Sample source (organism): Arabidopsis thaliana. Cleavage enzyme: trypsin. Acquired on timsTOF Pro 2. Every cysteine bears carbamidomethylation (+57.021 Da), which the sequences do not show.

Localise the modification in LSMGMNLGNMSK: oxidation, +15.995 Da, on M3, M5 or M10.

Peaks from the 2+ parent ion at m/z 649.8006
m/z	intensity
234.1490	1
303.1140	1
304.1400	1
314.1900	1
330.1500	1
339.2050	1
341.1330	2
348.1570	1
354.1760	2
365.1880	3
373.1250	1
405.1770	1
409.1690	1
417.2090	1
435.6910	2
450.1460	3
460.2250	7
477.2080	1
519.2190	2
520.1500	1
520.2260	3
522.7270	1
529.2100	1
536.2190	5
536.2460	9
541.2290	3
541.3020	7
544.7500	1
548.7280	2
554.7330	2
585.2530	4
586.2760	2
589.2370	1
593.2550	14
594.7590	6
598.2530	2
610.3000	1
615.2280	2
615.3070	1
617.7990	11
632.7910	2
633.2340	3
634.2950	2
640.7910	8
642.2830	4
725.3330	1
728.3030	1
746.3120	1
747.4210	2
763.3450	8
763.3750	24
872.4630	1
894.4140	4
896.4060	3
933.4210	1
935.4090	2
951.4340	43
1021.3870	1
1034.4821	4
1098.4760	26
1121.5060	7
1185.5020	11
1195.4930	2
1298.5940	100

M3 fits b4 at 405.1770, y8 at 894.4140 and y9 at 951.4340; the alternative, M5, fails to. ion(s): y5 at 536.2460, y7 at 763.3750 and y9 at 951.4340 | fits: M3 | does not fit: M10. M3 is the modified position, so the peptide reads LSM[+15.9949]GMNLGNMSK.

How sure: 0.99
Ion assignments:
365.1880: y3 +MSK
536.2460: y5 +GN
763.3750: y7 +NL
894.4140: y8 +M
951.4340: y9 +G
1098.4760: y10 +M[+15.9949]
1185.5020: y11 +S
593.2550: y11(2+)
348.1570: b3 +LSM[+15.9949]
405.1770: b4 +G
536.2190: b5 +M
763.3450: b7 +NL
519.2190: y5-NH3
933.4210: y9-H2O
541.2290: y10-NH3(2+)
1121.5060: y11-CH4SO
330.1500: b3-H2O
633.2340: b6-NH3
746.3120: b7-NH3
617.7990: prec-CH4SO(2+)
640.7910: prec-H2O(2+)
1298.5940: prec
450.1460: internal M[+15.9949]GMN